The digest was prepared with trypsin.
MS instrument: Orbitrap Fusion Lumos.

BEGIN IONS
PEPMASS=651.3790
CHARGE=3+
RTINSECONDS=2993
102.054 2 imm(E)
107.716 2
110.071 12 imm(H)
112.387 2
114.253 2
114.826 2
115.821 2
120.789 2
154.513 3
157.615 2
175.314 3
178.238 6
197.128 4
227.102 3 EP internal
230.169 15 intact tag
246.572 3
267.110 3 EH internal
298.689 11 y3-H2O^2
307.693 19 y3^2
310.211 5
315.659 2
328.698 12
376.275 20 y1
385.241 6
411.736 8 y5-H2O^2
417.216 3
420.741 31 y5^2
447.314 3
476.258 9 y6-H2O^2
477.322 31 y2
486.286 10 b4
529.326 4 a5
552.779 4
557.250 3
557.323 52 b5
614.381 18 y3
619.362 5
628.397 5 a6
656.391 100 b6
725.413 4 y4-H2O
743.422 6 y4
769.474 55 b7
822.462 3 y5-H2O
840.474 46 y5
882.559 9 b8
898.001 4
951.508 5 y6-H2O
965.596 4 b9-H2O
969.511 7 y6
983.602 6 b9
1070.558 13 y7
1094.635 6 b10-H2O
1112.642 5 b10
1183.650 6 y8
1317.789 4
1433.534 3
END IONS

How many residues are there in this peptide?
The peptide is 15 residues long.

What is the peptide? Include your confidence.
(tmt)-AGGAAVIITEPEHTK(tmt) - very high

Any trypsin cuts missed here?
There are none.

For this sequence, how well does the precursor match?
Theory gives m/z 651.3788; the error is then +0.4 ppm.